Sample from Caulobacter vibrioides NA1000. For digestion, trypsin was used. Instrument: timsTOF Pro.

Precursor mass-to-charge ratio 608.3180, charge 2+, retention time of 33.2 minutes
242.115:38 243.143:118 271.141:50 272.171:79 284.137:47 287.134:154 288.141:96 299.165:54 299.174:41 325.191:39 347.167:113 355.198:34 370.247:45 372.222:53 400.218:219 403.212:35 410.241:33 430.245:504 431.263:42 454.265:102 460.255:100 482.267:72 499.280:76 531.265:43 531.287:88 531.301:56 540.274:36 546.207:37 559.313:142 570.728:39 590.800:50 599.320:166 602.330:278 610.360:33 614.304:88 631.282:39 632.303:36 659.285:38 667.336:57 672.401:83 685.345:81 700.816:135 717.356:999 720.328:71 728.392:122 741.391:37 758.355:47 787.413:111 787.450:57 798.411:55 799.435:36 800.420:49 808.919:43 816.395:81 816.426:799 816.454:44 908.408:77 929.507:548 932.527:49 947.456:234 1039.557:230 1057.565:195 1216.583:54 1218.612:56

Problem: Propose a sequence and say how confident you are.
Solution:
- TGQLVDATPWK, 0.99

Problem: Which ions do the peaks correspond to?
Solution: [(284.137, "internal-PW"), (287.134, "b_3"), (372.222, "a_4"), (400.218, "b_4"), (430.245, "y_3"), (482.267, "b_5-17"), (499.280, "b_5"), (531.287, "y_4"), (599.320, "prec-18^2"), (602.330, "y_5"), (614.304, "b_6"), (667.336, "b_7-18"), (685.345, "b_7"), (717.356, "y_6"), (798.411, "y_7-18"), (816.426, "y_7"), (929.507, "y_8"), (1039.557, "y_9-18"), (1057.565, "y_9")]
Likely also present: GGGVC(cam)DIVLGDR [z=2] - b_4 271.141, y_3 347.167, b_7 659.285, y_6 672.401, y_8 947.456